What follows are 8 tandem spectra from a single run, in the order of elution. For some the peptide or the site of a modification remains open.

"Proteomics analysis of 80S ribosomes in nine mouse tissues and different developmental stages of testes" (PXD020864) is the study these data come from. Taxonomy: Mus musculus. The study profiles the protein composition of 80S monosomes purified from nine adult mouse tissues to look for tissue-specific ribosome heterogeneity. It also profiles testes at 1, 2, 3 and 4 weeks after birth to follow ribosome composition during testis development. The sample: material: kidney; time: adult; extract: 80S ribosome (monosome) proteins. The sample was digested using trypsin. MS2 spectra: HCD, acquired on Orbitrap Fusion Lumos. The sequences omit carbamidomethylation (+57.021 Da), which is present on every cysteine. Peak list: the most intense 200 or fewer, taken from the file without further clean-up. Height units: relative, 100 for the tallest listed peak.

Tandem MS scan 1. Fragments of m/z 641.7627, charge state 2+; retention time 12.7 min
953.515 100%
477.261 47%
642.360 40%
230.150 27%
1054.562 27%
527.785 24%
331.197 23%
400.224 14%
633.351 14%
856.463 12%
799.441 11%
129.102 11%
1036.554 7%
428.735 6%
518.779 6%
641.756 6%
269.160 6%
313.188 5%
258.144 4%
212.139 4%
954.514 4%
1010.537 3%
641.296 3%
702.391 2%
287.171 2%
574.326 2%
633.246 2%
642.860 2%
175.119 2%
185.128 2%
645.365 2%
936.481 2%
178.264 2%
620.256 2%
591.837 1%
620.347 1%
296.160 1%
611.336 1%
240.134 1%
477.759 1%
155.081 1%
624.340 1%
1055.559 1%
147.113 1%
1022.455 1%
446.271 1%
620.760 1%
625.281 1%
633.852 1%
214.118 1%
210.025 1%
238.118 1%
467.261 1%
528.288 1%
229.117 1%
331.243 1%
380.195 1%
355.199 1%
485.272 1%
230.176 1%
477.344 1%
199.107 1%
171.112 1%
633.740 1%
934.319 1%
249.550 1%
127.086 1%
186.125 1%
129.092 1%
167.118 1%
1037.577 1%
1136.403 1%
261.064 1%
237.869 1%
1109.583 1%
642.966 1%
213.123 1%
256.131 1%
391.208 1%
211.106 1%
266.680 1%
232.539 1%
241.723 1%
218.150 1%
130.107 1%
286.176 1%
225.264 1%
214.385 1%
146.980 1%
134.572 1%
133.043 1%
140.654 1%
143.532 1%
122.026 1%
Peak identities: 147.113 [y1+], 218.150 [y2+], 1022.455 [y9+], 261.064 [b2+], 934.319 [b8+], 1136.403 [b10+], 129.102 [y1-H2O+], 633.246 [precursor-NH3++], 133.043 [imm. C(cam)], 130.107 [y1-H2O+ M+1]
Putative IDs:
#1 (carb)-GCSGDEREMAK	35%

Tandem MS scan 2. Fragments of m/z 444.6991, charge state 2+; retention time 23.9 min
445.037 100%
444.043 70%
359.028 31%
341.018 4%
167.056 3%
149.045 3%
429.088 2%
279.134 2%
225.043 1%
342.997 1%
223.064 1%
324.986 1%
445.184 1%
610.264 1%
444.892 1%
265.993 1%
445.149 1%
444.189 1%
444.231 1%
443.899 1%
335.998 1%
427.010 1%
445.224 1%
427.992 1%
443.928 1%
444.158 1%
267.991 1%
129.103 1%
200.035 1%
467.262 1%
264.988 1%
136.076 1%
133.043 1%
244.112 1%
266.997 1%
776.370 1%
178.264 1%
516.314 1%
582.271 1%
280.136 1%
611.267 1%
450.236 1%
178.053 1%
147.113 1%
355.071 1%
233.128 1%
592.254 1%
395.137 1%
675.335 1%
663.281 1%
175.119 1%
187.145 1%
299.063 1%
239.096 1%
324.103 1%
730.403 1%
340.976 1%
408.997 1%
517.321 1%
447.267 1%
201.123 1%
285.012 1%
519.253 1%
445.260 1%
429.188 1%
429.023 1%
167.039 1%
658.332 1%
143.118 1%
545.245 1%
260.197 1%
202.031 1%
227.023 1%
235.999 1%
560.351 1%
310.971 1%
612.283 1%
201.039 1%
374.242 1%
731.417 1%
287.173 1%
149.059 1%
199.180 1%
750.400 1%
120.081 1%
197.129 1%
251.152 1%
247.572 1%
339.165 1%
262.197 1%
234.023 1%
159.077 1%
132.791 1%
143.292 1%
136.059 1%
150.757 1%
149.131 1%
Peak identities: no ion series assigned
Putative IDs: not identified

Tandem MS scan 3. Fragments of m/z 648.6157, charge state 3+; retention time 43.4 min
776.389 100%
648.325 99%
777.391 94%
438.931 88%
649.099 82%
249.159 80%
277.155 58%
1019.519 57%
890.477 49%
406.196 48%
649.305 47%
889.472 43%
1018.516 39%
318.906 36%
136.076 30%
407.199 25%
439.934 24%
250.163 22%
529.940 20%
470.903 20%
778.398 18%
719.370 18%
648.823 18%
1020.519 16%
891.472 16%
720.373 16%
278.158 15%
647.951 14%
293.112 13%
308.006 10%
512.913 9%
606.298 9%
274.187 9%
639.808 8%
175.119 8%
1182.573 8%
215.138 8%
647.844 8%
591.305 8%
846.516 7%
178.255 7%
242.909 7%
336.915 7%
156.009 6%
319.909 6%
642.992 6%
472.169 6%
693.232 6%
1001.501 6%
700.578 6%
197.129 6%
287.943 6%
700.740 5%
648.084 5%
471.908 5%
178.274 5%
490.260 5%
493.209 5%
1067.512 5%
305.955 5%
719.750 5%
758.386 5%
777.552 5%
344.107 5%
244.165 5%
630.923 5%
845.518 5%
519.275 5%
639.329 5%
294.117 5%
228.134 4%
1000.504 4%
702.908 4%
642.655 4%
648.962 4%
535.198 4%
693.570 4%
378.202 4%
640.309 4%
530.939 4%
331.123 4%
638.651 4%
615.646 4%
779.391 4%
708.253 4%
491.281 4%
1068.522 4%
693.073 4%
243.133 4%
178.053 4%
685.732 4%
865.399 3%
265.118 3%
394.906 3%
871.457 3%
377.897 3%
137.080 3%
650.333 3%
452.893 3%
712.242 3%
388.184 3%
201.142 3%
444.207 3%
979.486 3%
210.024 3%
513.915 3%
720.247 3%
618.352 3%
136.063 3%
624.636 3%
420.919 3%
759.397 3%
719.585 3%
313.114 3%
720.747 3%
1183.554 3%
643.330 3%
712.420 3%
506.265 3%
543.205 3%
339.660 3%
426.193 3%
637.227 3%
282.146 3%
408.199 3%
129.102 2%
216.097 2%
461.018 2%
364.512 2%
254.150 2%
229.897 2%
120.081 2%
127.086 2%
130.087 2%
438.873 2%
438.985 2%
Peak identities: no ion series assigned
Putative IDs: no peptide assigned

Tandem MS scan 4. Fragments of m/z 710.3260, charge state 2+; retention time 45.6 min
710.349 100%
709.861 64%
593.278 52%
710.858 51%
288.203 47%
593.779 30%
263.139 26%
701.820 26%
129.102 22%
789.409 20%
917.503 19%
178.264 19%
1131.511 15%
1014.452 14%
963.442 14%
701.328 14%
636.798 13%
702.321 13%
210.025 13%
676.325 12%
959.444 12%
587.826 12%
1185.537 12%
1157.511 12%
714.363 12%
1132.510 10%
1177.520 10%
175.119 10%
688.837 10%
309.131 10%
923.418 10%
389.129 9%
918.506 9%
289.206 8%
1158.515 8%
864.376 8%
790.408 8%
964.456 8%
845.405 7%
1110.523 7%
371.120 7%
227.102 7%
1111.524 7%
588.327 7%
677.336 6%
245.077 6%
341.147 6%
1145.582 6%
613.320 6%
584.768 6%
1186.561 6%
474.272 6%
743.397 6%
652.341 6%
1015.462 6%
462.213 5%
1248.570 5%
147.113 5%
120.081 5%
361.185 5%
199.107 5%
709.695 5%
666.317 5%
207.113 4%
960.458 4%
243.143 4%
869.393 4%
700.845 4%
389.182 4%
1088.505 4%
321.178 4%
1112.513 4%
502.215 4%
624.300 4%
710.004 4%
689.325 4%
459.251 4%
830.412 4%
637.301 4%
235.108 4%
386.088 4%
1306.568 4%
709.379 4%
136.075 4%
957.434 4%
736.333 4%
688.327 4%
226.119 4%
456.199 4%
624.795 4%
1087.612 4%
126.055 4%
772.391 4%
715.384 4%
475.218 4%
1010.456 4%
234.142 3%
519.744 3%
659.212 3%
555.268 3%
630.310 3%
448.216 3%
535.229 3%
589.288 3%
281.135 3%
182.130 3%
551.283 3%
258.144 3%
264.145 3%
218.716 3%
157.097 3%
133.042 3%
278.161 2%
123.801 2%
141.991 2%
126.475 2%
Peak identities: 263.139 [y2+], 613.320 [y5+], 714.363 [y6+], 845.405 [y7+], 959.444 [y8+], 1088.505 [y9+], 1185.537 [y10+], 593.278 [y10++], 636.798 [y11++], 235.108 [b2+], 1157.511 [b10+], 584.768 [y10-NH3++], 502.215 [b9-NH3++], 207.113 [a2+], 701.328 [precursor-H2O++], 701.820 [precursor-NH3++], 341.147 [internal-PEN], 120.081 [imm. F], 264.145 [y2+ M+1], 593.779 [y10++ M+1], 637.301 [y11++ M+1], 702.321 [precursor-NH3++ M+1], 1158.515 [b10+ M+1]
Putative IDs:
#1 FSPENMTGRHPF	99%
Modifications: none
Protein: Cytochrome P450 4B1 (Cyp4b1, Q64462)
Cleavage: one end was not made by the enzyme
Order not fixed by the main ion series: G8-H10, P11-F12

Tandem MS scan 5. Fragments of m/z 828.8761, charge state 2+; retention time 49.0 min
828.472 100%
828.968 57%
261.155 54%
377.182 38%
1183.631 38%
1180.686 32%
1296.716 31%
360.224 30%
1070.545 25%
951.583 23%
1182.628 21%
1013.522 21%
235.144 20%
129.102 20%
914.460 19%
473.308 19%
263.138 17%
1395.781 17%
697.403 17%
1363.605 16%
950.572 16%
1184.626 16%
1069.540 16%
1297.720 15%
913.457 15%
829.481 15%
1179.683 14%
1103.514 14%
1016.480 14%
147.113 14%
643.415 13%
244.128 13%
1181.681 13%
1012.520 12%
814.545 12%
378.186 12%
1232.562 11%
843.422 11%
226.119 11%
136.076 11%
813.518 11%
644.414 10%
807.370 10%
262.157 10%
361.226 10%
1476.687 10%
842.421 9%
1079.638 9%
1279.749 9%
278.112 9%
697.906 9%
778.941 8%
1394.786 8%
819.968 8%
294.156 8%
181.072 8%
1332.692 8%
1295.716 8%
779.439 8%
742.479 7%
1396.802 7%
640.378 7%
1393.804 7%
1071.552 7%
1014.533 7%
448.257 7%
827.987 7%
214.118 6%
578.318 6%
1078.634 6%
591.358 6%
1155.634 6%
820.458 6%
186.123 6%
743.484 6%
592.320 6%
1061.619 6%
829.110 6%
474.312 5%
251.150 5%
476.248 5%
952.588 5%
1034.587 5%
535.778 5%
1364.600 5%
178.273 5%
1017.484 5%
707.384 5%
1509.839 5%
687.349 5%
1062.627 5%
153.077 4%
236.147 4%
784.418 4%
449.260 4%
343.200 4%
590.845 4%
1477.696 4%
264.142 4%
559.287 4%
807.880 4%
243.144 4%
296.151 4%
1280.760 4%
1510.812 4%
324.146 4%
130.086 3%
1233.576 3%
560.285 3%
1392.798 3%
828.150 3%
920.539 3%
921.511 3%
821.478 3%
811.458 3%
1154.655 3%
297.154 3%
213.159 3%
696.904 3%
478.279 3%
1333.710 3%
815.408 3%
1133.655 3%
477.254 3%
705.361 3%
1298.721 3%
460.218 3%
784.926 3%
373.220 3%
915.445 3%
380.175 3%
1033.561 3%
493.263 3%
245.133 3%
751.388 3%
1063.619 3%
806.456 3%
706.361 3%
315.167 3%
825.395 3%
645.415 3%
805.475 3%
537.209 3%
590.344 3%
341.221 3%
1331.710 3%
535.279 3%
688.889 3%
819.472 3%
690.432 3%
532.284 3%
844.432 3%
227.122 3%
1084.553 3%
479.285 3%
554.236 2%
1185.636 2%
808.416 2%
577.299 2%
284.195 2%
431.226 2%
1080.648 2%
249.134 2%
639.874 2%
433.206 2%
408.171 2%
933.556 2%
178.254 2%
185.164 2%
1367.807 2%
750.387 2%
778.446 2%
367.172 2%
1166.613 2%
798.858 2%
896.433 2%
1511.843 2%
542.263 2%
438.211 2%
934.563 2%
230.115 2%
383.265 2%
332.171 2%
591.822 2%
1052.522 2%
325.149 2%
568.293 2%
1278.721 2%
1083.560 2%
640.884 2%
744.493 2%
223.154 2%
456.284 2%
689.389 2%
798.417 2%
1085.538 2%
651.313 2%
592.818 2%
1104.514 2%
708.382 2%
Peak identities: 373.220 [y3+], 460.218 [y8++], 1016.480 [y9+], 1103.514 [y10+], 1232.562 [y11+], 1363.605 [y12+], 1476.687 [y13+], 181.072 [b1+], 294.156 [b2+], 554.236 [b4+], 153.077 [a1+], 1017.484 [y9+ M+1], 1104.514 [y10+ M+1], 1233.576 [y11+ M+1], 1364.600 [y12+ M+1], 1477.696 [y13+ M+1]
Putative IDs:
#1 (carb)-HLMESPANEMTPTR	35%

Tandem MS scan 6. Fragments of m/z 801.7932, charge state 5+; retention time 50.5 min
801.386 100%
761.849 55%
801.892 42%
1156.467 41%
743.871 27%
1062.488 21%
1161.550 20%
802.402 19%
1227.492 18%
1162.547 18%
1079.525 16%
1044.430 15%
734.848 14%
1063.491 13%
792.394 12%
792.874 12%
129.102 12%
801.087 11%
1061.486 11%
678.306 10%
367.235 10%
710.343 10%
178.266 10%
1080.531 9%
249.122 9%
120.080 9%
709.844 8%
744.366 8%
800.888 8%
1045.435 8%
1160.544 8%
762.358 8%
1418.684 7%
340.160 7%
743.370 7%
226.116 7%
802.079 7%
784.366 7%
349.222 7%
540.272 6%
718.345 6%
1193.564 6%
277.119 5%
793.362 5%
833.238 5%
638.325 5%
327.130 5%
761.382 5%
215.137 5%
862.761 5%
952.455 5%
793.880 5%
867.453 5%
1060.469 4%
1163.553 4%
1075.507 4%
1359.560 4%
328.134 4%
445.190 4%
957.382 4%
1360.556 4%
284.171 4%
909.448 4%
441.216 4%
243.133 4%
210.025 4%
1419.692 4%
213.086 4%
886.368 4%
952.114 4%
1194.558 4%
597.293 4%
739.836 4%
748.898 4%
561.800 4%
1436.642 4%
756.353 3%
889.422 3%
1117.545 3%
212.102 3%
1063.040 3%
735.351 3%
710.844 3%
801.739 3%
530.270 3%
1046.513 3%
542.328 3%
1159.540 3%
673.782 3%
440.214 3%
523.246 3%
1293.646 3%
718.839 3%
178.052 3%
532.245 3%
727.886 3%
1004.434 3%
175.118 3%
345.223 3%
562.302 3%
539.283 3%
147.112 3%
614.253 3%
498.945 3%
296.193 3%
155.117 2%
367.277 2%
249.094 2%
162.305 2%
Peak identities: 147.112 [y1+], 284.171 [y2+], 867.453 [y7+], 1079.525 [y9+], 540.272 [y9++], 1193.564 [y10+], 597.293 [y10++], 441.216 [y11+++], 277.119 [b2+], 1418.684 [b13+], 709.844 [b13++], 129.102 [y1-H2O+], 1062.488 [y9-NH3+], 249.122 [a2+], 801.386 [precursor^5], 120.080 [imm. F], 710.343 [b13++ M+1], 710.844 [b13++ M+2], 1063.491 [y9-NH3+ M+1], 1080.531 [y9+ M+1], 1194.558 [y10+ M+1], 1419.692 [b13+ M+1]
Putative IDs:
#1 FEGQFSINKVPGNFHVSTHSATAQPQNPDMTHTIHK via the M+2 peak	45%
#2 FEGQFSINKVPGN(deam)FHVSTHSATAQPQNPDMTHTIHK via the M+1 peak	5%
#3 FEGQFSIN(deam)KVPGNFHVSTHSATAQPQNPDMTHTIHK via the M+1 peak	5%
The 1 Da shift has two readings: isotope or deamidation.

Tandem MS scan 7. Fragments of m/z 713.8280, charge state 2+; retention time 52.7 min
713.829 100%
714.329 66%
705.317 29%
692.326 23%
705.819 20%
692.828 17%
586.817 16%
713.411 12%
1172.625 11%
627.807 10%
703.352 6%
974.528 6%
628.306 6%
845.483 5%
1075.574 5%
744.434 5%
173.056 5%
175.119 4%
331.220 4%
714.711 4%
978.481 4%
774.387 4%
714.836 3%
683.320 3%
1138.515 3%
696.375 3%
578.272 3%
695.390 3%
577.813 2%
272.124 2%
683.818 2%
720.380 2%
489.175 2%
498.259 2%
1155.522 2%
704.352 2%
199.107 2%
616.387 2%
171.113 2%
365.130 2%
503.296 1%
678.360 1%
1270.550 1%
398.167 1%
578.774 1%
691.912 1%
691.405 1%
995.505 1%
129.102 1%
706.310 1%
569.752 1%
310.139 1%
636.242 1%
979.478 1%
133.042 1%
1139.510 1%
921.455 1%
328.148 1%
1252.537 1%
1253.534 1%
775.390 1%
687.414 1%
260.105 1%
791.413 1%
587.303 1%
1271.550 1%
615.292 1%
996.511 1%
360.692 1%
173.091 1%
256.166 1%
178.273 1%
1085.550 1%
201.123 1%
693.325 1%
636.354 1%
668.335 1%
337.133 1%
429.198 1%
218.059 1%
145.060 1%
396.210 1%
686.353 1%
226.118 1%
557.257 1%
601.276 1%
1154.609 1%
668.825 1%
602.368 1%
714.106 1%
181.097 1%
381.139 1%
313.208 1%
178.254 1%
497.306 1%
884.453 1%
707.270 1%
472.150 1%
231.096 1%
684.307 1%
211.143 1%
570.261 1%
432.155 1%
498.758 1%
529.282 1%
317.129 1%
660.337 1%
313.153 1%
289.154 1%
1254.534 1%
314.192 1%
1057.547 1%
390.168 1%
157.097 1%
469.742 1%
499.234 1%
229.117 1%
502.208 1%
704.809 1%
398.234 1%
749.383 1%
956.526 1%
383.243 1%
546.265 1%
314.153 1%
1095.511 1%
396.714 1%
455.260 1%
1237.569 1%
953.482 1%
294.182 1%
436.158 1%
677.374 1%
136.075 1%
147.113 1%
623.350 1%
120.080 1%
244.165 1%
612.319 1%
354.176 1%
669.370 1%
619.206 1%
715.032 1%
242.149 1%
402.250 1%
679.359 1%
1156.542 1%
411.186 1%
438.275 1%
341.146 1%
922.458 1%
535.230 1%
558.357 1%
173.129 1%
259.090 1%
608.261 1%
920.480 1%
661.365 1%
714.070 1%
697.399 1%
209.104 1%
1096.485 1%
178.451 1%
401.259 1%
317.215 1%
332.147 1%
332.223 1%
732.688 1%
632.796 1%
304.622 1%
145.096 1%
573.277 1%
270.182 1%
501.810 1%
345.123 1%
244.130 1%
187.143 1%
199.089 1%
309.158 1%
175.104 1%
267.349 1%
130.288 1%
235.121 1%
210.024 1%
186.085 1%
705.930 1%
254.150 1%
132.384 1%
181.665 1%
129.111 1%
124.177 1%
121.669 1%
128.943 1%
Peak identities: 175.119 [y1+], 331.220 [y2+], 720.380 [y5+], 360.692 [y5++], 791.413 [y6+], 396.210 [y6++], 469.742 [y7++], 995.505 [y8+], 498.259 [y8++], 1155.522 [y9+], 578.272 [y9++], 627.807 [y10++], 173.056 [b1+], 272.124 [b2+], 432.155 [b3+], 489.175 [b4+], 636.242 [b5+], 707.270 [b6+], 1252.537 [b10+], 313.208 [y2-H2O+], 314.192 [y2-NH3+], 703.352 [y5-NH3+], 774.387 [y6-NH3+], 920.480 [y7-H2O+], 921.455 [y7-NH3+], 978.481 [y8-NH3+], 1138.515 [y9-NH3+], 569.752 [y9-NH3++], 1237.569 [y10-NH3+], 145.060 [a1+], 244.130 [a2+], 705.317 [precursor-NH3++], 713.829 [precursor++], 218.059 [internal-CG], 260.105 [internal-VC], 317.129 [internal-VCG], 365.130 [internal-CGF], 390.168 [internal-PYE], 546.265 [internal-PYER], 120.080 [imm. F], 133.042 [imm. C(cam)], 136.075 [imm. Y], 332.223 [y2+ M+1], 396.714 [y6++ M+1], 498.758 [y8++ M+1], 578.774 [y9++ M+1], 628.306 [y10++ M+1], 704.352 [y5-NH3+ M+1], 705.819 [precursor-NH3++ M+1], 714.329 [precursor++ M+1], 714.836 [precursor++ M+2], 775.390 [y6-NH3+ M+1], 922.458 [y7-NH3+ M+1], 979.478 [y8-NH3+ M+1], 996.511 [y8+ M+1], 1139.510 [y9-NH3+ M+1], 1253.534 [b10+ M+1], 1254.534 [b10+ M+2]
Putative IDs:
#1 (carb)-EVCGFAPYERR	90%
Modifications: carbamylation on the N-terminus
Protein: Large ribosomal subunit protein eL36 (Rpl36, P47964)
Order not fixed by the main ion series: P7-E9

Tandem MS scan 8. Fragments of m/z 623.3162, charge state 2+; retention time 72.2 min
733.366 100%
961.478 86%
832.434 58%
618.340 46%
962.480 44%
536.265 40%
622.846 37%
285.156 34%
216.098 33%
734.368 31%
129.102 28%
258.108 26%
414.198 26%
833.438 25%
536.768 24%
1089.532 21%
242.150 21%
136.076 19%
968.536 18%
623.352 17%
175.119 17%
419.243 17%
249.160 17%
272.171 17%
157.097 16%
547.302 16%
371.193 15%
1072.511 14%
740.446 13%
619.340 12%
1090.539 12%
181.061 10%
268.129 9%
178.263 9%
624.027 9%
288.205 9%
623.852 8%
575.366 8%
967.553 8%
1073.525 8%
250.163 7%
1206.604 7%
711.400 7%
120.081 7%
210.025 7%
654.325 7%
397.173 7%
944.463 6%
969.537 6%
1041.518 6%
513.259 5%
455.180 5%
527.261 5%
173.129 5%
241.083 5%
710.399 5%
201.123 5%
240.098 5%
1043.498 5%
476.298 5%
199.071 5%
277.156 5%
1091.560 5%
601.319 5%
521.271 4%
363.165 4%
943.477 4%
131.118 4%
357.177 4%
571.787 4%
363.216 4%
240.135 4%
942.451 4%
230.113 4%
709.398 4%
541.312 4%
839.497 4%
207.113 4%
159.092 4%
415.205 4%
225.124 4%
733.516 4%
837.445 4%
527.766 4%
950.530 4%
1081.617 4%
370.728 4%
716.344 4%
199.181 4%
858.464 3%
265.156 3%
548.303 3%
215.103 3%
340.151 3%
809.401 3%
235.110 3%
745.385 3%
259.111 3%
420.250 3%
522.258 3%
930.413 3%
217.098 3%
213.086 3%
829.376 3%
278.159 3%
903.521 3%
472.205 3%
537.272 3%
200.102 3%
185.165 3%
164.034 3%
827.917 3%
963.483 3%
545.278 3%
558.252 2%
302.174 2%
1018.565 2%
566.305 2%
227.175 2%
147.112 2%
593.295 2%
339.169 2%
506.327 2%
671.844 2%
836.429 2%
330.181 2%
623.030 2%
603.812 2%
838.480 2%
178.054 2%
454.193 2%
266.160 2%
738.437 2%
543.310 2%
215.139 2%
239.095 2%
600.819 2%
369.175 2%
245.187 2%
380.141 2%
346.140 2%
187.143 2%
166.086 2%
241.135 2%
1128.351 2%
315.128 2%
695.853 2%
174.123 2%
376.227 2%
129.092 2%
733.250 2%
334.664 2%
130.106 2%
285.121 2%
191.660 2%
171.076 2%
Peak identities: 175.119 [y1+], 288.205 [y2+], 419.243 [y3+], 547.302 [y4+], 618.340 [y5+], 733.366 [y6+], 832.434 [y7+], 961.478 [y8+], 1089.532 [y9+], 157.097 [b1+], 285.156 [b2+], 414.198 [b3+], 716.344 [y6-NH3+], 1072.511 [y9-NH3+], 536.265 [y9-H2O++], 268.129 [b2-NH3+], 397.173 [b3-NH3+], 129.102 [a1+], 200.102 [internal-AQ], 215.103 [internal-VD], 230.113 [internal-QE-CO], 240.098 [internal-QE-H2O], 258.108 [internal-QE], 315.128 [internal-DAQ], 339.169 [internal-QEV-H2O], 357.177 [internal-QEV], 472.205 [internal-QEVD], 130.106 [a1+ M+1], 259.111 [internal-QE M+1], 415.205 [b3+ M+1], 420.250 [y3+ M+1], 536.768 [y9-H2O++ M+1], 537.272 [y9-H2O++ M+2], 548.303 [y4+ M+1], 619.340 [y5+ M+1], 734.368 [y6+ M+1], 833.438 [y7+ M+1], 962.480 [y8+ M+1], 963.483 [y8+ M+2], 1090.539 [y9+ M+1]
Putative IDs:
#1 (carb)-IQEVDAQMLR	85%
Modifications: carbamylation on the N-terminus
Protein: Cytochrome b-c1 complex subunit 1, mitochondrial (Uqcrc1, Q9CZ13)
Order not fixed by the main ion series: none